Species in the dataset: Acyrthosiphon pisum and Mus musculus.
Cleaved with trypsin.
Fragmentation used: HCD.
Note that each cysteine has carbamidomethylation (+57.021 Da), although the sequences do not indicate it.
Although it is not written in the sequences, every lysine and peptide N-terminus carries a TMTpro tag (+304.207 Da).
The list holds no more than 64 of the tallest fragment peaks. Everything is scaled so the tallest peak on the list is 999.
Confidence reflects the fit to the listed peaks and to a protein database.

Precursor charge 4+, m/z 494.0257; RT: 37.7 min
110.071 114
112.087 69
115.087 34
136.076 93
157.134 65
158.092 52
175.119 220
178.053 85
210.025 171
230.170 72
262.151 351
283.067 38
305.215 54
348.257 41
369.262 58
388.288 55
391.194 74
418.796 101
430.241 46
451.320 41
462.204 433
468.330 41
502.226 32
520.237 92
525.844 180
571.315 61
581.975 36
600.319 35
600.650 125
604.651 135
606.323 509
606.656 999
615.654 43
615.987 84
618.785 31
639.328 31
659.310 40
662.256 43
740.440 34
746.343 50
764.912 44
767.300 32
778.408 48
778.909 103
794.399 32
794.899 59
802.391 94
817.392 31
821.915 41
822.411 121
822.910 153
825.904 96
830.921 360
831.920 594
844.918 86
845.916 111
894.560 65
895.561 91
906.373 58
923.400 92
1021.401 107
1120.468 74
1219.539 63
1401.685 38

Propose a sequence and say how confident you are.
KVVDCSREESR (near certain)

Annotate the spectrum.
175.119,y1
262.151,y2
391.194,y3
520.237,y4
923.400,y7
462.204,y7(2+)
618.785,y10(2+)
369.262,b1(2+)
418.796,b2(2+)
468.330,b3(2+)
525.844,b4(2+)
571.315,b9(3+)
600.319,b10(3+)
158.092,y1-NH3
502.226,y4-H2O
659.310,y5-NH3
746.343,y6-NH3
906.373,y7-NH3
1021.401,y8-NH3
1120.468,y9-NH3
1219.539,y10-NH3
112.087,imm(R-NH3)
305.215,intact tag

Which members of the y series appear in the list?
y1, y2, y3, y4, y7 and y10.

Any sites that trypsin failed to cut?
Missed cleavages: 2; C-terminal to K1 and R7.

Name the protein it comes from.
High affinity cationic amino acid transporter 1 (Slc7a1, Q09143, Mus musculus), residues 17 to 27.